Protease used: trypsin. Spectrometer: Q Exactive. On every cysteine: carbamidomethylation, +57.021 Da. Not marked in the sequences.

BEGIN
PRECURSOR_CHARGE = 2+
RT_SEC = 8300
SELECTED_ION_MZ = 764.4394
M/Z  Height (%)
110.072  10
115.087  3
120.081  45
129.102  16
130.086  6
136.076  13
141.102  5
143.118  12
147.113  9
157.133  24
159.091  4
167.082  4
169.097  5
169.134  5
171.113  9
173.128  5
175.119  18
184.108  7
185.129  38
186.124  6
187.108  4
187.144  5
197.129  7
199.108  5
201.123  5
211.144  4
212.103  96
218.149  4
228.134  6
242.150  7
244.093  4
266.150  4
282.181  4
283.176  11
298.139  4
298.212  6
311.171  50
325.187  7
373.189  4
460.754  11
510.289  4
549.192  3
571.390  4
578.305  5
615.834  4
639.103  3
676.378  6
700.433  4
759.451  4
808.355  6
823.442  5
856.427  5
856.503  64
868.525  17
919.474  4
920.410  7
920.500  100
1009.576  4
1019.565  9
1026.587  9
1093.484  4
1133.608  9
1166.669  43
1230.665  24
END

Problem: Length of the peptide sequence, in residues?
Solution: The peptide is 13 residues long.

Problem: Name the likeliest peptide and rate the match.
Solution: {"ALIPNVPFQM[Oxidation]LLR": "secure, 99%"}

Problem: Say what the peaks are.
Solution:
y1 175.119
y5 676.378
y6 823.442
y7 920.500
y7++ 460.754
y8 1019.565
y8++ 510.289
y9 1133.608
y10 1230.665
y10++ 615.834
b2 185.129
b3 298.212
y6-CH4SO 759.451
y7-CH4SO 856.503
y10-CH4SO 1166.669
a2 157.133
int PNV 311.171
int IPN 325.187
int PFQ 373.189
F immonium 120.081

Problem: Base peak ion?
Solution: m/z 920.500 is identified as y7, representing the last 7 residues (PFQMLLR), charge 1+.